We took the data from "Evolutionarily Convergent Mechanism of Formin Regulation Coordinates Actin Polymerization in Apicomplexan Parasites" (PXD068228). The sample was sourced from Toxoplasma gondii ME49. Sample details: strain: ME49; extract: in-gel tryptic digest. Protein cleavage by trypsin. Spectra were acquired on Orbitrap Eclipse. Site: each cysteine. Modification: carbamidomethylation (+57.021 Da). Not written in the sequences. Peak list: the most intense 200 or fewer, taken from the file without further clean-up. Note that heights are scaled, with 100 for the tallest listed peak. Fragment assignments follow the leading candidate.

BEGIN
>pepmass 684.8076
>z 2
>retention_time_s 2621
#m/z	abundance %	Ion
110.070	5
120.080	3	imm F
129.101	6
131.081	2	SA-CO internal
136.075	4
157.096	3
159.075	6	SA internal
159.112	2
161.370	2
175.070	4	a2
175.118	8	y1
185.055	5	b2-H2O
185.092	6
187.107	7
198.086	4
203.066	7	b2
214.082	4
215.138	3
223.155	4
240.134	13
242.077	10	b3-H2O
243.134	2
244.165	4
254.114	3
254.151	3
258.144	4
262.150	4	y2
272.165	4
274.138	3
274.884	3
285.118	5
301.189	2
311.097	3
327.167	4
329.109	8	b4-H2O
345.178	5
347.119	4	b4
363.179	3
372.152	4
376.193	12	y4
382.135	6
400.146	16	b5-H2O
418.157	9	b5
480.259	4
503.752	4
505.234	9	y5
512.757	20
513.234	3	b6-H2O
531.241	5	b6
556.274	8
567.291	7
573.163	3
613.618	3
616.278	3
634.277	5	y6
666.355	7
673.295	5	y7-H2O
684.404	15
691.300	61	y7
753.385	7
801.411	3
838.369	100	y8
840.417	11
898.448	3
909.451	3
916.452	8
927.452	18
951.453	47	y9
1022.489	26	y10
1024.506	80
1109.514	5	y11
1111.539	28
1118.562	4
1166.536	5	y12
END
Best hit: DSGSALFGEEGGSR
How sure: 99%
Calculated mass: 1367.5953 Da
Matched intensity: 51%
Backbone bonds with an ion: 11 of 13
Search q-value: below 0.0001
Neutral mass: 1367.601 Da